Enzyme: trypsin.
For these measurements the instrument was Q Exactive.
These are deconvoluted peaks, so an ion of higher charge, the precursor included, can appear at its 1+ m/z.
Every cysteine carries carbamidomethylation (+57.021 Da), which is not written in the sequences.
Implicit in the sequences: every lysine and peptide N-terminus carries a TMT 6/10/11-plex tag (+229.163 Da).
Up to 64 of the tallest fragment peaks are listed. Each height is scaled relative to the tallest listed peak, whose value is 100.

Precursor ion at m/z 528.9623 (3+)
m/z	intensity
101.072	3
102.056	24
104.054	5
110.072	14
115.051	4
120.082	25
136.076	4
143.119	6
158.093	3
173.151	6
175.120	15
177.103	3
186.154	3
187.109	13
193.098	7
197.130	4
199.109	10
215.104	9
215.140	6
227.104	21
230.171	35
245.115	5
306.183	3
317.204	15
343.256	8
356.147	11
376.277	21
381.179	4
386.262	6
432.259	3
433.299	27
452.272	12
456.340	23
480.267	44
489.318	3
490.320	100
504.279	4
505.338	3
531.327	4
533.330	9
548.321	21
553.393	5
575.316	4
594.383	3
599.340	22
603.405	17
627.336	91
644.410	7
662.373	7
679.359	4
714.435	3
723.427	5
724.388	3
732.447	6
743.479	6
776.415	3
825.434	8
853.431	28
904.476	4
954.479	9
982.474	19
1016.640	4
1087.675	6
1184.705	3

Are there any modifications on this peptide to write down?
Nope.

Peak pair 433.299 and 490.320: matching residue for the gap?
Subtraction gives 57.021, which matches the residue mass of glycine (G) (57.021).

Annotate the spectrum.
102.056 imm(E)
115.051 internal GG
120.082 imm(F)
136.076 imm(Y)
199.109 internal PE-CO
227.104 internal PE
230.171 tag ion
317.204 b1
356.147 internal PEE
376.277 y1
433.299 y2
452.272 a2
480.267 b2
490.320 y3
599.340 a3
603.405 y4
627.336 b3
714.435 y5-H2O
724.388 b4
732.447 y5
825.434 a5
853.431 b5
954.479 a6
982.474 b6

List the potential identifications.
SYFPEELGGK, high

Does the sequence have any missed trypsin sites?
Missed cleavages: none.

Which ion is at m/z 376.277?
Assignment for m/z 376.277: y1, i.e. the last residue (K), charge 1+.